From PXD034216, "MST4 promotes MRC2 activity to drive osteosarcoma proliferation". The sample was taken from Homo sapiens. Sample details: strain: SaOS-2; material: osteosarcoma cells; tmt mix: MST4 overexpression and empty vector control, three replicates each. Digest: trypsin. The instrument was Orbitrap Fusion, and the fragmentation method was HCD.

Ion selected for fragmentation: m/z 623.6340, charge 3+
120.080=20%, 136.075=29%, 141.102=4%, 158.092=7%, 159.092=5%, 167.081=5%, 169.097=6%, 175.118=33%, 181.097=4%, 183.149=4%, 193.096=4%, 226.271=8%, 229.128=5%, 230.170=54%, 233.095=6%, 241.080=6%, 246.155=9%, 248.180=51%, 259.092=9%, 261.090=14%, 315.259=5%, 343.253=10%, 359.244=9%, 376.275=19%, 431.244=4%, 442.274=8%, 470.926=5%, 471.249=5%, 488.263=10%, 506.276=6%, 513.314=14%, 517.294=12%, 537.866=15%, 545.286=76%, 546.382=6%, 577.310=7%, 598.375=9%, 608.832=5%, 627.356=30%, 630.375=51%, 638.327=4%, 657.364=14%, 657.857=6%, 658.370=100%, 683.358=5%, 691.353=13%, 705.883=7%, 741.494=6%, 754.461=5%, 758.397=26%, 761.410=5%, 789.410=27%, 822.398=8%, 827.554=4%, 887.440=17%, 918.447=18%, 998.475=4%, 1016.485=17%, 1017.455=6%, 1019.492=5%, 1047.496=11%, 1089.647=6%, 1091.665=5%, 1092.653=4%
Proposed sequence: [TMT6plex]-SGGGGLMEEMNAM[Oxidation]LAR, probability 99%
PTMs: a TMT 6/10/11-plex tag on the N-terminus and oxidation on M13; Formula: C72[13C]4H130N21[15N]O26S3; Matched intensity: 63%; From protein: Vasodilator-stimulated phosphoprotein (VASP, P50552); Order not shown by the fragments: S1-G3, M13-L14
Peaks accounted for: [(158.092, "y1-NH3"), (175.118, "y1"), (229.128, "y2-NH3"), (230.170, "intact tag"), (246.155, "y2"), (431.244, "b3"), (442.274, "y4-CH4SO"), (488.263, "b4"), (506.276, "y4"), (513.314, "y5-CH4SO"), (517.294, "a5"), (545.286, "b5"), (577.310, "y5"), (627.356, "y6-CH4SO"), (630.375, "a6"), (658.370, "b6"), (691.353, "y6"), (758.397, "y7-CH4SO"), (761.410, "a7"), (789.410, "b7"), (822.398, "y7"), (887.440, "y8-CH4SO"), (918.447, "b8"), (1016.485, "y9-CH4SO"), (1019.492, "a9"), (1047.496, "b9")]